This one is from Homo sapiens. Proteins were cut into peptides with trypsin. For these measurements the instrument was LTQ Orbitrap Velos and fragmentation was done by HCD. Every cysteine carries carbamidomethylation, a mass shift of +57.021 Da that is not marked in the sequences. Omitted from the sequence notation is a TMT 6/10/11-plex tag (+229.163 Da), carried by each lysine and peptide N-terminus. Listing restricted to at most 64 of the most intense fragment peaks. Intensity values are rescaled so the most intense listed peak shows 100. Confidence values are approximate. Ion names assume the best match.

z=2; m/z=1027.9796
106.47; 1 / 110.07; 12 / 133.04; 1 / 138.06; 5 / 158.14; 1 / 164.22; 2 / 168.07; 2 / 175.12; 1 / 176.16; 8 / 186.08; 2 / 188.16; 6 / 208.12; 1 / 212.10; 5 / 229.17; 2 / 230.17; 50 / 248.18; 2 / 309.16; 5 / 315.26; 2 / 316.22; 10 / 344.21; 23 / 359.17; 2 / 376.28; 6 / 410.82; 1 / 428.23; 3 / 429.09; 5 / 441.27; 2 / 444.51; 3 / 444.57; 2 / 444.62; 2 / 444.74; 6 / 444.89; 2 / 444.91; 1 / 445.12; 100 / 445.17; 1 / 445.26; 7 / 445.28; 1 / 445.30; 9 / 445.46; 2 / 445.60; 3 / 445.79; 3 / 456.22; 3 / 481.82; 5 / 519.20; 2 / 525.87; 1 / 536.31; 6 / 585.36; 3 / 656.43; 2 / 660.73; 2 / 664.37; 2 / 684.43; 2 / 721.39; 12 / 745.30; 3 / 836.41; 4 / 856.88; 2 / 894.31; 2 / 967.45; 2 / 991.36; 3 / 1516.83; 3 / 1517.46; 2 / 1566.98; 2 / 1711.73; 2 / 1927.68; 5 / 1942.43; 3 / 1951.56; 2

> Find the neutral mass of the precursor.
2053.945 Da, i.e. (m/z − 1.00728) × 2.

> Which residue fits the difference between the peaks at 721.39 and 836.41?
It works out to 115.02, which fits aspartate (D) (residue mass 115.03).

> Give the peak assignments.
376.28  y_1
536.31  y_2
664.37  y_3
721.39  y_4
836.41  y_5
967.45  y_6
1711.73  y_12
344.21  b_1
441.27  b_2
316.22  a_1
133.04  imm(C(cam))
230.17  tag ion

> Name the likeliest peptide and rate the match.
NPPNFCEMDGQCK
Confidence: 99%
Also possible: nothing close

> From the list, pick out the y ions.
y1, y2, y3, y4, y5, y6 and y12.